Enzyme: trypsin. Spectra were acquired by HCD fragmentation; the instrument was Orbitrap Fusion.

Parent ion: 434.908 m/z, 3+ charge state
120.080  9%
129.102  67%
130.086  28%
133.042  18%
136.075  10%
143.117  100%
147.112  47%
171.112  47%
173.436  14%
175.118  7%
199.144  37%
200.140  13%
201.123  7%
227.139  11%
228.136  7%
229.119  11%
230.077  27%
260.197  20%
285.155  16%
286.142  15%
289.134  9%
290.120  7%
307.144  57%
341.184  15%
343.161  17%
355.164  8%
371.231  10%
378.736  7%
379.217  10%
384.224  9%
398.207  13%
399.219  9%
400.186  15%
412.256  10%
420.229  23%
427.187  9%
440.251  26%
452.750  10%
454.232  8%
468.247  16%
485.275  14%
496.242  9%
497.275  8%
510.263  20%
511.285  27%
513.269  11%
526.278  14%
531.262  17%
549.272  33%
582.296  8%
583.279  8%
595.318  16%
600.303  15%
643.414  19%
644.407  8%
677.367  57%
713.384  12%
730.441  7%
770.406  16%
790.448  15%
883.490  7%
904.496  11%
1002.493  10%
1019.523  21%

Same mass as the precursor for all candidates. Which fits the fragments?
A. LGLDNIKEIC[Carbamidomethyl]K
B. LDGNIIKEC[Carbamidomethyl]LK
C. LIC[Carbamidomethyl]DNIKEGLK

Candidate A.

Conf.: 0.99
Fragment annotation: 129.102: y1-18, 130.086: y1-17, 133.042: Imm-C(cam), 143.117: a2, 147.112: y1, 171.112: b2, 200.140: int NI-28, 201.123: int LD-28, 228.136: int NI, 229.119: int LD, 230.077: int DN, 286.142: int GLD, 289.134: y2-18, 290.120: y2-17, 307.144: y2, 343.161: int LDN, 371.231: a4, 399.219: b4, 400.186: int GLDN, 420.229: y3, 452.750: y7^2, 485.275: a5, 496.242: b5-17, 510.263: y8^2, 513.269: b5, 531.262: y4-18, 549.272: y4, 595.318: y10^2, 677.367: y5, 790.448: y6, 883.490: b8, 904.496: y7, 1002.493: y8-17, 1019.523: y8